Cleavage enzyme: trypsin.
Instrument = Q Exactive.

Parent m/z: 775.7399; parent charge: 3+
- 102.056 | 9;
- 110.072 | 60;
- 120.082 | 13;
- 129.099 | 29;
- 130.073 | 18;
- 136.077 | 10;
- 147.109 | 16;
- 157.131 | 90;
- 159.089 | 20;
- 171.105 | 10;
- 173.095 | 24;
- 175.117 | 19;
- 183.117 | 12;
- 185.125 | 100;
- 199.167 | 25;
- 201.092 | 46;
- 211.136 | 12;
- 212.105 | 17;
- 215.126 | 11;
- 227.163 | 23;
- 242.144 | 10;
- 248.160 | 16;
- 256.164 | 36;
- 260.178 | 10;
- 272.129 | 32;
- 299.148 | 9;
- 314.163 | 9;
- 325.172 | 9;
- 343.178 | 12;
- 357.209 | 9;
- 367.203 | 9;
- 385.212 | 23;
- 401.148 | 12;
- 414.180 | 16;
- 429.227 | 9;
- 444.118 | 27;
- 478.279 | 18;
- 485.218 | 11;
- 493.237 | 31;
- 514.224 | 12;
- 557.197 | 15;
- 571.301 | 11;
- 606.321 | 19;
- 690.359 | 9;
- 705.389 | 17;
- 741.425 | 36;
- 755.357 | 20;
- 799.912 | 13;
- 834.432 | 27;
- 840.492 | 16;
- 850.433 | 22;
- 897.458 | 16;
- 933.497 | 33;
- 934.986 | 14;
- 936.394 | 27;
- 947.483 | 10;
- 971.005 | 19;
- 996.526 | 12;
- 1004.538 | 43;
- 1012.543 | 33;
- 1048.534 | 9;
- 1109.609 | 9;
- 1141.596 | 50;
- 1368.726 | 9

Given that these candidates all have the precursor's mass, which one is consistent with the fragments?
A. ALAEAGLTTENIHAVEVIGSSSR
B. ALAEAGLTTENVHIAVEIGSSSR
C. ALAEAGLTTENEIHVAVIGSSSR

Option A, ALAEAGLTTENIHAVEVIGSSSR. Looking at matched b and y ions, we get 16 for A, 11 for B and 12 for C.

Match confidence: 0.99
Fragment ions: {"185.13": "b2", "157.13": "a2", "110.07": "imm(H)", "1141.60": "y11", "1004.54": "y10", "256.16": "b3", "933.50": "y9", "493.24": "y5", "834.43": "y8", "385.21": "b4", "850.43": "y16 2+", "606.32": "y6", "971.01": "y19 2+", "175.12": "y1", "705.39": "y7", "799.91": "y15 2+", "571.30": "y11 2+", "102.06": "imm(E)", "1368.73": "y13"}